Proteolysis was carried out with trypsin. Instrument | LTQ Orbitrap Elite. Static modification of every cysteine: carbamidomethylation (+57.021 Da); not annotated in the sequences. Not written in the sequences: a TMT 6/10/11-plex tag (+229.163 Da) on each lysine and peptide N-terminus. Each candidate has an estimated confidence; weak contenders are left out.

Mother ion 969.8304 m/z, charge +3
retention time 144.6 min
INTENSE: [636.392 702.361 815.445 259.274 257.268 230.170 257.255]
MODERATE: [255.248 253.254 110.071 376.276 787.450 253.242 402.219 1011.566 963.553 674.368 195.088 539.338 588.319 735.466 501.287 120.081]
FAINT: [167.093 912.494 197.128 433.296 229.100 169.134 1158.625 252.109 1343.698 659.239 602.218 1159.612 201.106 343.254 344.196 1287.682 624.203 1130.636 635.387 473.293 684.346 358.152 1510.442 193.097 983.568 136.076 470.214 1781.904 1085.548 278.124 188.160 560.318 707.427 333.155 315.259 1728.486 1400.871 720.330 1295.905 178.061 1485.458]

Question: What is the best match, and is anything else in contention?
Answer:
#1 GDVSNLPVFQGHGYEDPMVPYK | secure

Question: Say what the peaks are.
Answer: 636.392 y3 | 702.361 b5 | 815.445 b6 | 230.170 cleaved tag | 110.071 Imm-H | 376.276 y1 | 787.450 a6 | 402.219 b2 | 1011.566 b8 | 963.553 y6 | 674.368 a5 | 195.088 int(GH) | 539.338 y2 | 588.319 b4 | 735.466 y4 | 501.287 b3 | 120.081 Imm-F | 167.093 int(GH-CO) | 912.494 b7 | 197.128 int(PV) | 229.100 int(PM) | 169.134 int(PV-CO) | 1158.625 b9 | 252.109 int(GHG) | 201.106 int(PM-CO) | 344.196 int(PVF) | 1130.636 a9 | 473.293 a3 | 684.346 b5-H2O | 358.152 int(HGY) | 983.568 a8 | 136.076 Imm-Y | 470.214 int(FQGH) | 333.155 int(FQG)

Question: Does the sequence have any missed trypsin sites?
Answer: Missed sites: 0.